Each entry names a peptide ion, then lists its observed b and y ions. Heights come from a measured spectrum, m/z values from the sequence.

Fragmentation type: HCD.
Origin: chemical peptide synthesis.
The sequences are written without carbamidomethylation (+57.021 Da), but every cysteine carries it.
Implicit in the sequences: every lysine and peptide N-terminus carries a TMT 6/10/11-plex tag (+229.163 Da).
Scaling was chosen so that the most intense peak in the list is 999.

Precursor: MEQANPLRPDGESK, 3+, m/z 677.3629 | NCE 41
325.190 / 20 (y4++); 361.211 / 350 (b1); 376.276 / 340 (y1); 431.229 / 60 (y6++);
463.308 / 390 (y2); 490.253 / 490 (b2); 509.280 / 40 (y7++); 585.319 / 230 (b8++);
592.350 / 60 (y3); 614.348 / 200 (y9++); 618.312 / 529 (b3); 633.845 / 20 (b9++);
649.372 / 919 (y4); 689.349 / 539 (b4); 691.358 / 689 (b10++); 706.888 / 100 (y11++);
719.869 / 20 (b11++); 764.399 / 220 (y5); 770.918 / 120 (y12++); 784.390 / 50 (b12++);
803.392 / 999 (b5); 827.906 / 20 (b13++); 835.439 / 180 (y13++); 861.452 / 819 (y6);
900.445 / 70 (b6); 1013.529 / 150 (b7); 1169.630 / 40 (b8); 1381.710 / 20 (b10)

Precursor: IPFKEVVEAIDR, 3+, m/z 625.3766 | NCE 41
175.119 / 559 (y1); 290.146 / 30 (y2); 343.254 / 529 (b1); 403.230 / 20 (y3);
472.820 / 50 (b4++); 474.267 / 190 (y4); 537.342 / 210 (b5++); 586.876 / 160 (b6++);
587.375 / 100 (b3); 603.310 / 60 (y5); 636.410 / 120 (b7++); 644.377 / 60 (y9++);
700.931 / 200 (b8++); 702.378 / 90 (y6); 717.911 / 70 (y10++); 736.450 / 90 (b9++);
766.438 / 999 (y11++); 792.992 / 10 (b10++); 801.446 / 100 (y7); 850.505 / 60 (b11++);
930.489 / 80 (y8); 1287.747 / 10 (y9); 1531.868 / 20 (y11)

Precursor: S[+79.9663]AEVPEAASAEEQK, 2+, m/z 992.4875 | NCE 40
376.276 / 999 (y1); 397.169 / 400 (b1); 468.206 / 70 (b2); 504.334 / 719 (y2);
597.248 / 669 (b3); 633.377 / 559 (y3); 696.317 / 340 (b4); 762.419 / 260 (y4);
833.457 / 280 (y5); 920.489 / 320 (y6); 991.526 / 230 (y7); 1062.563 / 240 (y8);
1191.605 / 60 (y9); 1288.658 / 699 (y10); 1387.727 / 100 (y11)

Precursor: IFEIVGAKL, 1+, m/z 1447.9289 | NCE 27
489.360 / 310 (y2); 560.397 / 130 (y3); 617.418 / 589 (y4); 619.365 / 150 (b3);
716.487 / 330 (y5); 732.449 / 310 (b4); 829.571 / 200 (y6); 831.518 / 759 (b5);
888.539 / 160 (b6); 959.576 / 480 (b7); 1105.682 / 210 (y8); 1316.834 / 999 (b8)

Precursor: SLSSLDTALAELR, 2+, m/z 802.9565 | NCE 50
175.119 / 999 (y1); 288.203 / 639 (y2); 317.202 / 809 (b1); 430.286 / 320 (b2);
488.283 / 50 (y4); 517.318 / 350 (b3); 601.367 / 30 (y5); 604.350 / 519 (b4);
672.404 / 50 (y6); 717.434 / 140 (b5); 773.452 / 130 (y7); 832.461 / 490 (b6);
888.479 / 20 (y8); 933.509 / 110 (b7); 1004.546 / 40 (b8)

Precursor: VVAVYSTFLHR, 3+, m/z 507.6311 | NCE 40
156.593 / 10 (y2++); 175.119 / 290 (y1); 286.669 / 30 (y4++); 312.178 / 120 (y2);
329.239 / 180 (b1); 337.193 / 20 (y5++); 425.262 / 190 (y3); 428.307 / 350 (b2);
499.344 / 999 (b3); 572.330 / 190 (y4); 598.413 / 529 (b4); 673.378 / 170 (y5);
760.410 / 260 (y6); 848.508 / 20 (b6); 923.473 / 90 (y7)

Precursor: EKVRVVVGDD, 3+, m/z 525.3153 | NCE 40
134.045 / 999 (y1); 249.072 / 599 (y2); 306.093 / 233 (y3); 358.739 / 366 (b2++);
359.213 / 166 (b1); 405.162 / 100 (y4); 408.273 / 566 (b3++); 486.324 / 466 (b4++);
535.858 / 333 (b5++); 585.392 / 599 (b6++); 608.367 / 200 (y9++); 634.926 / 266 (b7++);
663.437 / 400 (b8++); 720.951 / 433 (b9++); 858.468 / 100 (y8)